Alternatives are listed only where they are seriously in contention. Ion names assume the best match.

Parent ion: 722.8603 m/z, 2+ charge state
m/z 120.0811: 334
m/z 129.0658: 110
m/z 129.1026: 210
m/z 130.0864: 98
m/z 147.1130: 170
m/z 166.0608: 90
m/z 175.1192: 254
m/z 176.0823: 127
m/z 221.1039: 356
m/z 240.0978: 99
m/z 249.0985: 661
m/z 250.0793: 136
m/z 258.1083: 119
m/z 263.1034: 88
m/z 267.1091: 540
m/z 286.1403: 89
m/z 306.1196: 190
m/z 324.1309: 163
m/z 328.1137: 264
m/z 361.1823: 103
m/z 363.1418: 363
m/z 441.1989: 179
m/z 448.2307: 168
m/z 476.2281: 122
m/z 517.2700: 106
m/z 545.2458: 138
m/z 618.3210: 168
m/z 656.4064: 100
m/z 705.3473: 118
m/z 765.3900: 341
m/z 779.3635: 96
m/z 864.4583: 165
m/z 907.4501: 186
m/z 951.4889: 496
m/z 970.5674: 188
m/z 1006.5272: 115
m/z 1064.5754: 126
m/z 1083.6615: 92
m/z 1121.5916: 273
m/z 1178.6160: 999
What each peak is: F immonium at 120.0811 | y1 at 175.1192 | b2-18 at 249.0985 | b2 at 267.1091 | internal VGE at 286.1403 | b3-18 at 306.1196 | b3 at 324.1309 | y3 at 361.1823 | b4-18 at 363.1418 | b5-18 at 476.2281 | y5 at 517.2700 | y6 at 618.3210 | y7 at 765.3900 | y8 at 864.4583 | y9 at 951.4889 | y10 at 1064.5754 | y11 at 1121.5916 | y12 at 1178.6160
ID: EHGGLSVFTGVGER
Certainty: 0.99
Modifications: none
Elemental formula: C62H97N19O21
Mass error: -3.2 ppm
Bonds covered: 10 of 13
Observed mass: 1443.706 Da

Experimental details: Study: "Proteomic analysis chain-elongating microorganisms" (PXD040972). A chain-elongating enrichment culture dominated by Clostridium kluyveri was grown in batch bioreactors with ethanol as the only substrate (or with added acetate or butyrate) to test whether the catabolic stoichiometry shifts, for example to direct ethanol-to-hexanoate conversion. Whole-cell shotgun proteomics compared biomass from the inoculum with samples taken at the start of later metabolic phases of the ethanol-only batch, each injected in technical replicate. Cell pellets lysed by bead beating in TEAB/NaDOC/B-PER, TCA precipitation, reduction, alkylation, trypsin digestion, HLB SPE; nanoLC C18 (EASY-nLC 1200) with Q Exactive Plus Orbitrap, DDA top 10, label-free quantification. The sample: organism: Clostridium kluyveri-dominated enrichment culture; material: cell pellet; medium: mineral medium. Cleaved with trypsin. Frag. method: HCD.